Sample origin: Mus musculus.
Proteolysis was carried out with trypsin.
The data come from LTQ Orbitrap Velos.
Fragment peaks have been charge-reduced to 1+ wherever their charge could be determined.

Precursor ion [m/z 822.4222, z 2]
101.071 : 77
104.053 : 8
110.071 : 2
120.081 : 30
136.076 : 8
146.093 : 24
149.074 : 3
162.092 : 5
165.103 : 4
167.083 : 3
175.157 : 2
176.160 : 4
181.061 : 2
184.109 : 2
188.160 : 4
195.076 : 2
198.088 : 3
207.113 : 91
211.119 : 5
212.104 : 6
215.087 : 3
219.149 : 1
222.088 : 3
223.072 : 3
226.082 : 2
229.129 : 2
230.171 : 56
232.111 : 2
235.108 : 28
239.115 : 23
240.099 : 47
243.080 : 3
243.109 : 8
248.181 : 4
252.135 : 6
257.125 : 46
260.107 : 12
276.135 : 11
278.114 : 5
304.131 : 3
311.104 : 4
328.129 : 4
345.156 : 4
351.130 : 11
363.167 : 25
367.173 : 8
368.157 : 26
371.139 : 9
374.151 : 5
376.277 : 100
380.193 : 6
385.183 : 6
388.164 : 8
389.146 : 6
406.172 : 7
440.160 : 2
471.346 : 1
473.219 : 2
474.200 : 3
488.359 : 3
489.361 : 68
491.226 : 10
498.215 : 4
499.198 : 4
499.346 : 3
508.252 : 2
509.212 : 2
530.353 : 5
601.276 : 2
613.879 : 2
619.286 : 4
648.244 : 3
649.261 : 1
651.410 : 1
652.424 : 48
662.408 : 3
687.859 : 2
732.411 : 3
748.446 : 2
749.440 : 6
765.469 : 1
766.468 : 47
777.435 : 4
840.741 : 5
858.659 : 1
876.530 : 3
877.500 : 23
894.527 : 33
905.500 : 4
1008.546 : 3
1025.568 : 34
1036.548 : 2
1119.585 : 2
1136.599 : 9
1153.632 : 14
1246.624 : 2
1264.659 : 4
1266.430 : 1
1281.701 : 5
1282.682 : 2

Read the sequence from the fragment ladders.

Precursor m/z 822.4222 at 2+ works out to 1642.830 Da neutral mass.

Reading the y ions from the C-terminus, with water plus a proton (19.018) as the start:
y1 376.277: +357.259 = K(+229.16)
y2 489.361: +113.084 = L/I
y3 652.424: +163.063 = Y
y4 766.468: +114.044 = N
y5 894.527: +128.059 = Q
y6 1025.568: +131.041 = M
y7 1153.632: +128.064 = Q
From the final y ion to the full peptide (MH+): 490.21 = an unread stretch

With a proton (1.007) as the starting point, the b ladder from the N-terminus reads:
b2 235.108: +234.101 = a mass that would fit A + Y, or F + S, or H + P
b3 363.167: +128.059 = Q
b4 491.226: +128.059 = Q
b5 619.286: +128.060 = Q

So far the sequence reads [gap 234.101]QQQMQNYLK[TMT6plex], with masses in place of the unread parts. Read L as L or I.

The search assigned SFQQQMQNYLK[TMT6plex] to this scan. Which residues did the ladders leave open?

- SF: calculated 234.100, observed 234.101
The peptide's calculated mass is 1642.834 Da.

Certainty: very strong
Fragment ions: y1 at 376.277; y2 at 489.361; y3 at 652.424; y4 at 766.468; y5 at 894.527; y6 at 1025.568; y7 at 1153.632; b2 at 235.108; b3 at 363.167; b4 at 491.226; b5 at 619.286; y4-NH3 at 749.440; y5-NH3 at 877.500; y6-NH3 at 1008.546; y7-NH3 at 1136.599; y8-NH3 at 1264.659; b3-H2O at 345.156; b4-H2O at 473.219; b4-NH3 at 474.200; b5-H2O at 601.276; a2 at 207.113; internal QQ-CO at 229.129; internal QM-CO at 232.111; internal QN at 243.109; internal QQ at 257.125; internal QM at 260.107; internal FQ at 276.135; internal NY at 278.114; internal MQN at 374.151; internal QQQ at 385.183; internal QQM at 388.164; internal QNY at 406.172; Q immonium at 101.071; M immonium at 104.053; F immonium at 120.081; Y immonium at 136.076; intact tag at 230.171